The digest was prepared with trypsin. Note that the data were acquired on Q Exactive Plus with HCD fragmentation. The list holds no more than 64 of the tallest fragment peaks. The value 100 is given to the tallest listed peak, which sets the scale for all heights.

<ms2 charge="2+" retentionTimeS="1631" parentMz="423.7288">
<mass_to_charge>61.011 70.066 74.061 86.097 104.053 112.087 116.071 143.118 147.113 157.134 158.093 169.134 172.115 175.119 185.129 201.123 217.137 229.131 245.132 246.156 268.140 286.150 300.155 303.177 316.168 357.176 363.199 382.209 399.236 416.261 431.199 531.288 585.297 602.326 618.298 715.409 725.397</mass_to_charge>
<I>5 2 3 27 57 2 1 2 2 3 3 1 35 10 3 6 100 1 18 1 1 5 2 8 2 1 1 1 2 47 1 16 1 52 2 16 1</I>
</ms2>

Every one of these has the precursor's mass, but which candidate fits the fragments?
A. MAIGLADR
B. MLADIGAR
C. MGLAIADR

Option B: MLADIGAR.

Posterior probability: 0.99
Peaks accounted for: 175.119 (y1); 246.156 (y2); 303.177 (y3); 416.261 (y4); 531.288 (y5); 602.326 (y6); 715.409 (y7); 245.132 (b2); 316.168 (b3); 431.199 (b4); 158.093 (y1-NH3); 229.131 (y2-NH3); 286.150 (y3-NH3); 399.236 (y4-NH3); 585.297 (y6-NH3); 217.137 (a2); 157.134 (int. LA-CO); 185.129 (int. LA); 300.155 (int. LAD); 357.176 (int. ADIG); 86.097 (Imm-L/I); 104.053 (Imm-M); 112.087 (Imm-R-NH3)